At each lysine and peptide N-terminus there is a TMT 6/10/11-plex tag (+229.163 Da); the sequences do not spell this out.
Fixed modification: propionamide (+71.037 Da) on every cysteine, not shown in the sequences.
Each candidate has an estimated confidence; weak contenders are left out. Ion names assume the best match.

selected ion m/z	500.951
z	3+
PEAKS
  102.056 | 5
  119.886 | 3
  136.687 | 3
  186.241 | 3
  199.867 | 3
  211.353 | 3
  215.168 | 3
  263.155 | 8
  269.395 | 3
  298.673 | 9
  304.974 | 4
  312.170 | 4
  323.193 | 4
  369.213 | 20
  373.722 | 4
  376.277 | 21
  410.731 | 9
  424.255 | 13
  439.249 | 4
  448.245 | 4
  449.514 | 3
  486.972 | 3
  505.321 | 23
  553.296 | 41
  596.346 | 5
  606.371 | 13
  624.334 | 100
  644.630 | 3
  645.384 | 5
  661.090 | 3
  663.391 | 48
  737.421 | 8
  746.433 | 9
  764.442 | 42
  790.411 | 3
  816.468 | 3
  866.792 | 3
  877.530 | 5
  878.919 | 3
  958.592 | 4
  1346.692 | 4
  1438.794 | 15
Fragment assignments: 376.277 y1, 505.321 y2, 606.371 y3, 663.391 y4, 764.442 y5, 877.530 y6, 424.255 b2, 553.296 b3, 624.334 b4, 737.421 b5, 369.213 b5²⁺, 448.245 b7²⁺, 645.384 y4-H2O, 323.193 y4-H2O²⁺, 746.433 y5-H2O, 373.722 y5-H2O²⁺, 410.731 b6-H2O²⁺, 439.249 b7-H2O²⁺, 102.056 imm(E)
Putative peptide: GHEALTGTEK
Probability: 0.99
Close rivals: none
Mods: only the fixed ones; Elemental formula: C59[13C]8H111N15[15N]2O21; Monoisotopic mass: 1499.8350 Da; Intensity explained: 80%; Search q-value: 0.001; Observed mass: 1499.831 Da; Termini: one end was not made by the enzyme; Stretches of unproven order: G1-H2

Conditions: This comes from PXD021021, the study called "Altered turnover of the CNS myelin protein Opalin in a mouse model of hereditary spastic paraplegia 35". This one is from Mus musculus. Myelin purified from brain by sucrose gradient; acetone precipitation, DTT reduction, acrylamide alkylation, trypsin digestion, TMTsixplex labelling, OFFGEL fractionation (12 fractions), StageTip desalting; Easy-nLC C18 60 min gradient, Orbitrap Velos HCD top10. Experimental condition: material: brain myelin; mixed conditions: wild type and FA2H knockout at 6, 13 and 17 months. The peptides result from digestion with trypsin. Instrument for these spectra: LTQ Orbitrap Velos. Peaks come from MaxQuant's processed lists, in which most multiply charged fragments are given as 1+.